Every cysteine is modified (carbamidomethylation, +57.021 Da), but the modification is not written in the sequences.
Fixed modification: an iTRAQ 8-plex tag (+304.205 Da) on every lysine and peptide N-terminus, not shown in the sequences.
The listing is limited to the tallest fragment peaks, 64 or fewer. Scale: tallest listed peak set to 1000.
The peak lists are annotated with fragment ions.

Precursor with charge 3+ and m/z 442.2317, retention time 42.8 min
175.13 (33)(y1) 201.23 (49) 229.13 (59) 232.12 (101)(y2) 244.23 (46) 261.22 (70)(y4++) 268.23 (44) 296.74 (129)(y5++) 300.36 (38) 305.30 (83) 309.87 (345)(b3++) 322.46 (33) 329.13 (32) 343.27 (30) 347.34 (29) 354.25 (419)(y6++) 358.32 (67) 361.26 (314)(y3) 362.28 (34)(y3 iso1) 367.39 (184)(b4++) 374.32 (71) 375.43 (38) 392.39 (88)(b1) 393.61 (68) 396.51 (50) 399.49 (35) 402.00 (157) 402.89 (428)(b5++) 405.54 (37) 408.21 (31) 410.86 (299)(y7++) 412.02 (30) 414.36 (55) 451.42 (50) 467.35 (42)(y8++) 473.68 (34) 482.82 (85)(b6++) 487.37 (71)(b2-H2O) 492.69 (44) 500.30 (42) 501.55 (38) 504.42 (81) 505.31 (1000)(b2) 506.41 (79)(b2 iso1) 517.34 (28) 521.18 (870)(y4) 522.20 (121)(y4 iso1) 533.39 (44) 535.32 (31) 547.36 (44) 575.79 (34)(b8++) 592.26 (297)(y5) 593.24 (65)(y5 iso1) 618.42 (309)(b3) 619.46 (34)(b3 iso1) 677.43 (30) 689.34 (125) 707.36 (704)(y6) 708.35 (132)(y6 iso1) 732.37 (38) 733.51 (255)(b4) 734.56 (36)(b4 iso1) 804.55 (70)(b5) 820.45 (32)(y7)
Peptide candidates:
  SLLDACEGR: very high
Mods: only the fixed ones; Molecular formula: C47[13C]7H93N16[15N]O19S; Mass error: -2.0 ppm; Share of listed intensity explained: 80%; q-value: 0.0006; Measured neutral mass: 1323.673 Da

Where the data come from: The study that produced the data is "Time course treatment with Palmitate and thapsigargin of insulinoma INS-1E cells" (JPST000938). Material from Rattus rattus was analysed. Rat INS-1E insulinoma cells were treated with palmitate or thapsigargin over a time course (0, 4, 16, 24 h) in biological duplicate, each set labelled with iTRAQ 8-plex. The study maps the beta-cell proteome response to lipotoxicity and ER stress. Cleavage enzyme: trypsin. Data were collected with CID fragmentation on LTQ Orbitrap Velos. Low-resolution MS/MS; allow 0.5 m/z on fragment masses.